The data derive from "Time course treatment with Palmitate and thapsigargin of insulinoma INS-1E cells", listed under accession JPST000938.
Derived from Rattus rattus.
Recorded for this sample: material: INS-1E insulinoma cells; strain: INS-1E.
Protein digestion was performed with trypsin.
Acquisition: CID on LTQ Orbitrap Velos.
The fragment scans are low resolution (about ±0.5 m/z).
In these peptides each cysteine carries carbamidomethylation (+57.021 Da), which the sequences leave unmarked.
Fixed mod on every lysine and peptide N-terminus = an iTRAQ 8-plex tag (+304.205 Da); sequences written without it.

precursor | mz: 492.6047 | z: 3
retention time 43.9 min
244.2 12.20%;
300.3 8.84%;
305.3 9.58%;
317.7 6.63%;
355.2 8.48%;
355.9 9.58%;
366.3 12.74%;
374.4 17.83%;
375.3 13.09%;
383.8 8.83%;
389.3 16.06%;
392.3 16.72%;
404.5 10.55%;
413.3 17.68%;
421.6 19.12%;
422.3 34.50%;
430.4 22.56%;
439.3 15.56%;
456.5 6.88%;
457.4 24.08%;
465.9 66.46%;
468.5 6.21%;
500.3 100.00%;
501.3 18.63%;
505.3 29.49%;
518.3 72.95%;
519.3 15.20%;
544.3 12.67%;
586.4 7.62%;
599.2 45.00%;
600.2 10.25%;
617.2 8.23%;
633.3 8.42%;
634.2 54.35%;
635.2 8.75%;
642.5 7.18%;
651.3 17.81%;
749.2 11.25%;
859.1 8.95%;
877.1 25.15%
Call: SLED(-18.01)QVETLR
Confidence in the match: about even, 45%
Competing matches: SLEDQVE(-18.01)TLR (less likely, 30%)
Assigned peaks (first sequence): 317.7 [b3^2] | 389.3 [y3] | 392.3 [b1] | 430.4 [b5^2] | 500.3 [y4-18] | 501.3 [y4-18 isotope] | 505.3 [b2] | 518.3 [y4] | 519.3 [y4 isotope] | 544.3 [b7^2] | 617.2 [y5] | 634.2 [b3] | 635.2 [b3 isotope] | 642.5 [b9-18^2] | 651.3 [b9^2]